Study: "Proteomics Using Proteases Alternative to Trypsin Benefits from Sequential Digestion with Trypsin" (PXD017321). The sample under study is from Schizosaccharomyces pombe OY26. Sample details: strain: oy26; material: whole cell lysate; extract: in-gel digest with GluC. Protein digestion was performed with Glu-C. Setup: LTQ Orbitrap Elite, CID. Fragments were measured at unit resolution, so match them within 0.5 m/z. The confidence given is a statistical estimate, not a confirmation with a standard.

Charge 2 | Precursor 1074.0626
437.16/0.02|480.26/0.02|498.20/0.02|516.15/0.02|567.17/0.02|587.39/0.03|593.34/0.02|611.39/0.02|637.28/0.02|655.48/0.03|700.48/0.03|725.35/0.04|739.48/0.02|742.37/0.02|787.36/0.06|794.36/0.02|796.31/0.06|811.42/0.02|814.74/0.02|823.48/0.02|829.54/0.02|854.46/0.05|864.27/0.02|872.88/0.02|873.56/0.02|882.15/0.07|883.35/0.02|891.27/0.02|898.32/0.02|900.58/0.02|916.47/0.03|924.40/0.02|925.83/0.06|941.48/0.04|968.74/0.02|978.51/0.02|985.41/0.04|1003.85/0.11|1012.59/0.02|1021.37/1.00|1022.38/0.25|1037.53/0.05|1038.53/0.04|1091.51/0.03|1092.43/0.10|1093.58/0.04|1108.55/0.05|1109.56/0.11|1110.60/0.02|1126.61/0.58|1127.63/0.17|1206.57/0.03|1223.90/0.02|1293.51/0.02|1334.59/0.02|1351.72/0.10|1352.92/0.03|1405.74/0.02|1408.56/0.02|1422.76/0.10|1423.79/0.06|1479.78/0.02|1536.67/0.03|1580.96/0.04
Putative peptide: LLISLAKDSNAPGAAGTTVSSSS
ID confidence: 99%
Chemical formula: C90H155N25O35; Calculated monoisotopic mass: 2146.1117 Da; Error: -0.5 ppm; Matched intensity: 74%; Backbone bonds with an ion: 10 of 22; Species: Schizosaccharomyces pombe; Precursor neutral mass: 2146.111 Da
What each peak is: b6 = 611.39; y8 = 725.35; b7 = 739.48; y9 = 796.31; b8 = 854.46; b9 = 941.48; y12 = 1021.37; y12 iso1 = 1022.38; b10-H2O = 1037.53; y13 = 1092.43; y13 iso1 = 1093.58; b11-H2O = 1108.55; b11-NH3 = 1109.56; b11-NH3 iso1 = 1110.60; b11 = 1126.61; b11 iso1 = 1127.63; y15 = 1293.51; b14 = 1351.72; b14 iso1 = 1352.92; b15-NH3 = 1405.74; b15 = 1422.76; b15 iso1 = 1423.79; b16 = 1479.78; y17 = 1536.67; b17 = 1580.96